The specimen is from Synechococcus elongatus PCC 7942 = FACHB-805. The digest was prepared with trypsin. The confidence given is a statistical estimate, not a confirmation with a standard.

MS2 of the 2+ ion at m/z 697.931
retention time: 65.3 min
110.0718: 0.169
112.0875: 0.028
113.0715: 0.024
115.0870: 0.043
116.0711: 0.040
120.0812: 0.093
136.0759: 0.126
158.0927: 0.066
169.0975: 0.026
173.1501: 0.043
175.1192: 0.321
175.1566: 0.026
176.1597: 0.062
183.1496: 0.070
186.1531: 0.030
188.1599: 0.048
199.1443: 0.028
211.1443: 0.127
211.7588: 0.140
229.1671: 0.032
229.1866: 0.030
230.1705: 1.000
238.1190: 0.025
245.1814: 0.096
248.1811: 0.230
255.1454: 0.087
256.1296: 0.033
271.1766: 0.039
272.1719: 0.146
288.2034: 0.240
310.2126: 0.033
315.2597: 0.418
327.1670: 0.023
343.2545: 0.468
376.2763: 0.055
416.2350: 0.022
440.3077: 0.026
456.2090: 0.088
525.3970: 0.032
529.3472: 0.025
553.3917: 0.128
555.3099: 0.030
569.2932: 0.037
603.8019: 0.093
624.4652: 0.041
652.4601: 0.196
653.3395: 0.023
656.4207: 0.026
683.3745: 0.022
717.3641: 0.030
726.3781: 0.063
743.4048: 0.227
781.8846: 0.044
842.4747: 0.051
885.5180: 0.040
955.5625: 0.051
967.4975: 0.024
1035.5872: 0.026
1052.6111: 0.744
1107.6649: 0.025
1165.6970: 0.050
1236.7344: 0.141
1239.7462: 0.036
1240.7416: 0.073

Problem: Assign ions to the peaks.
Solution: {"immonium R-NH3": 112.0875, "y1-NH3": 158.0927, "internal PA": 169.0975, "y1": 175.1192, "internal PL-CO": 183.1496, "internal PL": 211.1443, "whole tag": 230.1705, "internal PAS-H2O": 238.1190, "internal PAS": 256.1296, "y2-NH3": 271.1766, "y2": 288.2034, "internal PLV": 310.2126, "a1": 315.2597, "internal PASA": 327.1670, "b1": 343.2545, "b2": 440.3077, "internal PASAE": 456.2090, "a3": 525.3970, "b3": 553.3917, "internal PASAEI": 569.2932, "a4": 624.4652, "b4": 652.4601, "y7-NH3": 726.3781, "y7": 743.4048, "y8": 842.4747, "y9": 955.5625, "y10-NH3": 1035.5872, "y10": 1052.6111, "b9": 1107.6649}

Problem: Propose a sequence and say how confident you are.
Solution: [TMT6plex]-LPLVPASAEIR
Confidence: confident

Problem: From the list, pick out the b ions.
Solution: b1, b2, b3, b4 and b9.

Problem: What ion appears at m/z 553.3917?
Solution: m/z 553.3917 is b3: the first 3 residues (LPL), charge 1+.

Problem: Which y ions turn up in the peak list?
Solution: y1, y2, y7, y8, y9 and y10.

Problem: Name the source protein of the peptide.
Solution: 4-hydroxy-tetrahydrodipicolinate synthase (dapA, Q31M42), residues 274 to 284.